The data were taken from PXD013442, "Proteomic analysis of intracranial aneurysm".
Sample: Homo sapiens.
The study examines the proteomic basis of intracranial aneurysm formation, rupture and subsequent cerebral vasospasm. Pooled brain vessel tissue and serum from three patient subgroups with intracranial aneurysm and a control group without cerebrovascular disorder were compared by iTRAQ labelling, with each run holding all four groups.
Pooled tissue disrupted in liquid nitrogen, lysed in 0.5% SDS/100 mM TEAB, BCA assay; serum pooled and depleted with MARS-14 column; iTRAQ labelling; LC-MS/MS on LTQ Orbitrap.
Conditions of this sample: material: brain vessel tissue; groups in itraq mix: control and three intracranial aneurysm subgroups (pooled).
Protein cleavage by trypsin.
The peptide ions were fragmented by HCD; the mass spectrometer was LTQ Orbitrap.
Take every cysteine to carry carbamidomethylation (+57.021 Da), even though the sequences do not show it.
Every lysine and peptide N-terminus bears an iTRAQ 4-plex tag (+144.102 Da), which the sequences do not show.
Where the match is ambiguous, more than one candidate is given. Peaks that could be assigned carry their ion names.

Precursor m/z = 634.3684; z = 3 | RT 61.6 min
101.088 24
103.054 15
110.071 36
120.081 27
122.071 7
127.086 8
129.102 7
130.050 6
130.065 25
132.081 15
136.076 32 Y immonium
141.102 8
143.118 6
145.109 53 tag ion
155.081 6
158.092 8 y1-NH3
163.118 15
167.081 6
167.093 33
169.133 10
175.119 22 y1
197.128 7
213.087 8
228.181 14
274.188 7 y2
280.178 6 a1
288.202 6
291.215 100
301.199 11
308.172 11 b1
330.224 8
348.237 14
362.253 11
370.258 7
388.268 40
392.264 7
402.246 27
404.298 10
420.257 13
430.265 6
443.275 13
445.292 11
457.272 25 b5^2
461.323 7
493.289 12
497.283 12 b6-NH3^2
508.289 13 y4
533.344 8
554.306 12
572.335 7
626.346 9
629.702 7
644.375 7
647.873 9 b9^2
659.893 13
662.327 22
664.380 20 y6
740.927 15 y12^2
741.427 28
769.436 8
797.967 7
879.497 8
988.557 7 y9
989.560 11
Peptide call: YIYGKPVQGVAYVR (confidence 99%)
Modified residues: only the fixed ones; Theoretical neutral mass: 1900.0814 Da; Explained intensity: 25%; Cleavages seen: 8 of 13; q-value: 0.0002; Observed mass: 1900.083 Da; Stretches of unproven order: Y3-K5, P6-Q8, A11-Y12